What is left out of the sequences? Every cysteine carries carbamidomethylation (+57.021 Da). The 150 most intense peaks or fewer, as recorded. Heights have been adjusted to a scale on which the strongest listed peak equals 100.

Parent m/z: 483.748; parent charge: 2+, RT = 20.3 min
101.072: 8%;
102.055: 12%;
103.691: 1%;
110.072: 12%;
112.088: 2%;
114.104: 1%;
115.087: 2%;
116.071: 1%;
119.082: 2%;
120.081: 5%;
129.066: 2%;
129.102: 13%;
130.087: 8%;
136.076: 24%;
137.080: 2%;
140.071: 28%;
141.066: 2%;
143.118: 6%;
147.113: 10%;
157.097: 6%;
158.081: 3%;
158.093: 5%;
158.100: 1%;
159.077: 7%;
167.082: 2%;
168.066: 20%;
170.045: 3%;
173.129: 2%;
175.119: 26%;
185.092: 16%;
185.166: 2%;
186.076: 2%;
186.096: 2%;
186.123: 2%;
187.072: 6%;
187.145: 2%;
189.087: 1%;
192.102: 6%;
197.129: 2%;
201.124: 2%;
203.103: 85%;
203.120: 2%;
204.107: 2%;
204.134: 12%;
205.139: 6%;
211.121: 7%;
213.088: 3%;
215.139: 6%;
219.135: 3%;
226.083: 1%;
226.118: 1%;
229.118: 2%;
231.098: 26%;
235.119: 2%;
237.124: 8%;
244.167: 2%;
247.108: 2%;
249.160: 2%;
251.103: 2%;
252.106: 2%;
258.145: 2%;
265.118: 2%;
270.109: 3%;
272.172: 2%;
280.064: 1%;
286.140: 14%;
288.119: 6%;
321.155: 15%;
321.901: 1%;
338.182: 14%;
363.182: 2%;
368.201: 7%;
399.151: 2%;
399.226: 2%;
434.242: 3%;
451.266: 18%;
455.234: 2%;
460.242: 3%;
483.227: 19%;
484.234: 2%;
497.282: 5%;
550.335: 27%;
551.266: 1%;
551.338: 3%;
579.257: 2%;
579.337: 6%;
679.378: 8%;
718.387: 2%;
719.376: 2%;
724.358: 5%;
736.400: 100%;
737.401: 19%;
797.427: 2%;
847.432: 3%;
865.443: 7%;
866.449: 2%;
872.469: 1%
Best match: TEGEVIYR
Probability: 0.99
Also possible: none found
Theoretical neutral mass: 965.4818 Da; Intensity explained: 61%; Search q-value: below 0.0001; From protein: Laminin subunit beta-2 (LAMB2, P55268); Residues: 213-220; Neutral mass: 965.481 Da
Ions assigned: 175.119 y1; 338.182 y2; 451.266 y3; 550.335 y4; 679.378 y5; 736.400 y6; 865.443 y7; 231.098 b2; 288.119 b3; 158.093 y1-NH3; 321.155 y2-NH3; 434.242 y3-NH3; 718.387 y6-H2O; 719.376 y6-NH3; 847.432 y7-H2O; 213.088 b2-H2O; 270.109 b3-H2O; 399.151 b4-H2O; 203.103 a2; 159.077 int. EG-CO; 187.072 int. EG; 201.124 int. EV-CO; 229.118 int. EV; 286.140 int. GEV; 399.226 int. GEVI; 102.055 immonium E; 112.088 immonium R-NH3; 136.076 immonium Y; 137.080 immonium Y isotope; 204.107 a2 isotope; 551.338 y4 isotope; 737.401 y6 isotope; 866.449 y7 isotope

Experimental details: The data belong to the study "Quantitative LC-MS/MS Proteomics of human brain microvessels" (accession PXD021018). Source organism: Homo sapiens. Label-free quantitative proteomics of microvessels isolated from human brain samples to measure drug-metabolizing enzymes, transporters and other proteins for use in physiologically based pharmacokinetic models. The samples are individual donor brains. The sample: material: brain microvessels; extract: tryptic peptides (FASP). The proteins were cleaved with trypsin. Instrument: Q Exactive HF; fragmentation: HCD.